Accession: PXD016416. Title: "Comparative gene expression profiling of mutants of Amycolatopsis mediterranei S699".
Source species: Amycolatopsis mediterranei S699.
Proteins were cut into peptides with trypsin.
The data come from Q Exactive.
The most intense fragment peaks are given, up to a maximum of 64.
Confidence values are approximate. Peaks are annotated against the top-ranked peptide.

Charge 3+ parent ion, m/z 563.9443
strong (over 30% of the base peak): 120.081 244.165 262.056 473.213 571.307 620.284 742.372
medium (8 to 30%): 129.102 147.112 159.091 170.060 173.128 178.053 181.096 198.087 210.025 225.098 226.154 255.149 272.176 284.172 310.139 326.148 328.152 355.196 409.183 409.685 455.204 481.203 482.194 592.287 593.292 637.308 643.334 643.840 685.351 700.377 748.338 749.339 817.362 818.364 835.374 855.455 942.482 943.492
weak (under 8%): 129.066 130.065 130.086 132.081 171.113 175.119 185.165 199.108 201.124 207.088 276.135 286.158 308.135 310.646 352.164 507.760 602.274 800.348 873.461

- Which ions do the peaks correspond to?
  F immonium at 120.081 | y2 at 244.165 | y7 at 742.372 | b4 at 473.213 | y5 at 571.307 | b5 at 620.284 | b7-H2O at 817.362 | y1-H2O at 129.102 | b4-H2O at 455.204 | y3-H2O at 355.196 | b2 at 225.098 | int(SI-CO) at 173.128 | b7 at 835.374 | y9 13C at 943.492 | int(PTE-H2O) at 310.139 | y1 at 147.112 | b7-H2O++ at 409.183 | y9 at 942.482 | b3 at 326.148 | y2-H2O at 226.154 | int(PTE) at 328.152 | b6 at 748.338 | y6 at 685.351 | int(PT-H2O) at 181.096 | y8 at 855.455 | a5 at 592.287 | int(IG) at 171.113 | b5-H2O at 602.274 | int(SI) at 201.124 | y5++ at 286.158 | int(FQ) at 276.135 | b5++ at 310.646 | b3-H2O at 308.135 | y1-NH3 at 130.086 | b2-H2O at 207.088 | int(PT) at 199.108

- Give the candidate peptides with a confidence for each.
  HSTFFQSIGNPTEPK
How sure: 0.99

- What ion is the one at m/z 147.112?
  Ion: y1. m/z: 147.112. Corresponds to the last residue (K), charge 1+.

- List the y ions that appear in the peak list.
  y1, y2, y5, y6, y7, y8 and y9.

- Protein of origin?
  glycerophosphodiester phosphodiesterase (RAM_46605, A0A9R0UEA7), residues 191 to 205.

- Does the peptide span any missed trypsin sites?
  There are none.